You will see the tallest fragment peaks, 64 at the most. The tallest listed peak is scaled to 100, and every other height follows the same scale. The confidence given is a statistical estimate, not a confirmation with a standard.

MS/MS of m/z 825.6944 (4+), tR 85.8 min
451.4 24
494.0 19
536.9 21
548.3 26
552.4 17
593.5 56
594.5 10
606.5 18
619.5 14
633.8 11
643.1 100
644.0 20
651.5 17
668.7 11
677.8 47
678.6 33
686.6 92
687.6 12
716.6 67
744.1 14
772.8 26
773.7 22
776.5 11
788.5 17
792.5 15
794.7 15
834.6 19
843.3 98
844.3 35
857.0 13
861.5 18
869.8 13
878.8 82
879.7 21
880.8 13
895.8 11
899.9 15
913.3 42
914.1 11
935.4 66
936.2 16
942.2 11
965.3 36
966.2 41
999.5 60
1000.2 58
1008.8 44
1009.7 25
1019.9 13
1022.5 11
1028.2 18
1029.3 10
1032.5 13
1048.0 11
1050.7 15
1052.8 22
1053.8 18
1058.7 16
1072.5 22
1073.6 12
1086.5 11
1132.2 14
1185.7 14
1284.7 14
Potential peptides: unassigned

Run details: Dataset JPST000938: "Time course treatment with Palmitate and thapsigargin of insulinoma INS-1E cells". Taxonomy: Rattus rattus. The sample: material: INS-1E insulinoma cells; strain: INS-1E. Proteins were subjected to digestion with trypsin. Mass spectrometer: LTQ Orbitrap Velos. Fragmentation method: CID. Low-resolution MS/MS; allow 0.5 m/z on fragment masses.